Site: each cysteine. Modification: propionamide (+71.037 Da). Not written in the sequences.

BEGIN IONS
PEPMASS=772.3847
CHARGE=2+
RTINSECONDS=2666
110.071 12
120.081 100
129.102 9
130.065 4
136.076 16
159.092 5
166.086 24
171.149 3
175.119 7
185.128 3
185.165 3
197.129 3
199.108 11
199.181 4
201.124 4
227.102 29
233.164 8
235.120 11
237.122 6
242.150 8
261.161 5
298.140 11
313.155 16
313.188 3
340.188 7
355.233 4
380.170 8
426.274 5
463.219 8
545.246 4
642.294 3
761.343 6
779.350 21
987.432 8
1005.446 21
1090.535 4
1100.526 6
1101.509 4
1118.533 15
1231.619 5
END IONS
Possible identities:
- HPYFYAPELLFF	99%
Mods: none | Formula: C81H102N14O17 | Monoisotopic mass: 1542.7547 Da | Explained intensity: 81% | Source protein: Albumin (ALB, P02768) | Protein's organism: Homo sapiens | Measured neutral mass: 1542.755 Da | Residues whose order the peaks leave open: H1-P2, Y3-F4, Y5-A6, P7-E8
Fragment annotation:
110.071 → imm. H
120.081 → imm. F
136.076 → imm. Y
166.086 → y(1)+
199.108 → int(PE-CO)
227.102 → int(PE)
233.164 → int(LF-CO)
235.120 → b(2)+
261.161 → int(LF)
298.140 → int(APE)
313.155 → y(2)+
340.188 → int(PEL)
380.170 → b(3)-H2O+
545.246 → b(4)+
642.294 → int(PYFYA)
761.343 → b(6)-H2O+
779.350 → b(6)+
987.432 → b(8)-H2O+
1005.446 → b(8)+
1090.535 → a(9)+
1100.526 → b(9)-H2O+
1118.533 → b(9)+
1231.619 → b(10)+

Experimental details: Sample from Homo sapiens. Sample details: material: cerebral thrombus; clinical group: acute ischemic stroke with large vessel occlusion; treatment: mechanical thrombectomy; extract: gel portion 130-40 kDa, in-gel tryptic digest. Digestion of the proteins employed trypsin. Mass spectrometer Q Exactive, fragmentation HCD.